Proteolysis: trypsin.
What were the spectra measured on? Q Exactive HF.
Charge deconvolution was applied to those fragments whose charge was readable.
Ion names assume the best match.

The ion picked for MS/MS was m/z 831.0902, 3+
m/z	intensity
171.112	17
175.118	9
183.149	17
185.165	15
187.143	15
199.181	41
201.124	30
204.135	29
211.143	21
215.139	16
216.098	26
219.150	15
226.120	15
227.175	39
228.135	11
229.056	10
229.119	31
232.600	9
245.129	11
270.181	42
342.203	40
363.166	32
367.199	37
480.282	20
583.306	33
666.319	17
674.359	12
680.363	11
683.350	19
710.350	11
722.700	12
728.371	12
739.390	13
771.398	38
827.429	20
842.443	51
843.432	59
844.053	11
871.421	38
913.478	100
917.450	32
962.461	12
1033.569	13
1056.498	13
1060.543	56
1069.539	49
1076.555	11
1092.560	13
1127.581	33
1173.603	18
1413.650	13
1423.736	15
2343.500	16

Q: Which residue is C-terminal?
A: It is lysine (K).

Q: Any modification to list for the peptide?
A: No.

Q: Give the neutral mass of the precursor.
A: In daltons, 2490.249, from (m/z − 1.00728) × 3.

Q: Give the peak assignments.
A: 204.135 y2; 367.199 y3; 480.282 y4; 771.398 y6; 842.443 y7; 913.478 y8; 1060.543 y9; 227.175 b2; 342.203 b3; 583.306 b6; 680.363 b7; 827.429 b8; 199.181 a2; 201.124 LD-28 internal; 216.098 SQ internal; 229.119 LD internal; 245.129 PF internal; 363.166 FSQ internal

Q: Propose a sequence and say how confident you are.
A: LLDPGSPFLEFSQFAAYQLYGK 99%

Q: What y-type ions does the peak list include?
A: y2, y3, y4, y6, y7, y8 and y9.